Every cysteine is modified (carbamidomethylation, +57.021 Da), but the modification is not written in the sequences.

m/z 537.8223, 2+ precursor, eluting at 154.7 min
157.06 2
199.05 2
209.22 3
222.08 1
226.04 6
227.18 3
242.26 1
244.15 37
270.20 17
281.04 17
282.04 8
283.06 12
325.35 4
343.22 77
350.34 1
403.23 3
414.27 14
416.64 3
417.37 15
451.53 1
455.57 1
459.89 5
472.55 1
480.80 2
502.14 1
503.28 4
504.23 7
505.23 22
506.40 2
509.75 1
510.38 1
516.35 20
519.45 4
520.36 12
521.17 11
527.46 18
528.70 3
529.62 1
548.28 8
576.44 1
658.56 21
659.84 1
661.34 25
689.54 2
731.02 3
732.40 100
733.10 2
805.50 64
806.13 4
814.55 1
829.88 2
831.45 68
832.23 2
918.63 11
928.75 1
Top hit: (carb)-LIFMIAVPK
How sure: 90%
Modifications: carbamylation on the N-terminus
Molecular formula: C52H87N11O11S
Calculated monoisotopic mass: 1073.6307 Da
Precursor mass error: -0.6 ppm
Intensity explained: 76%
Cleavages seen: 7 of 8
Stretches of unproven order: P8-K9
Ion assignments:
b1: 157.06
y2: 244.15
b2: 270.20
y3-H2O: 325.35
y3: 343.22
y7²⁺: 403.23
y4: 414.27
b3: 417.37
y8²⁺: 459.89
a4: 520.36
y5: 527.46
b4: 548.28
y6: 658.56
b5: 661.34
b6: 732.40
y7: 805.50
b7: 831.45
y8: 918.63

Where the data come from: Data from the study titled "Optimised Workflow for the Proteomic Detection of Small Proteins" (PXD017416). The sample material stems from Bacillus subtilis subsp. subtilis str. 168. Sample conditions: strain: 168 trp+; material: cells; extract: Lys-C digest; method: LTQ Orbitrap Elite, CID. How were the ions fragmented? By CID. Fragments were measured at unit resolution, so match them within 0.5 m/z.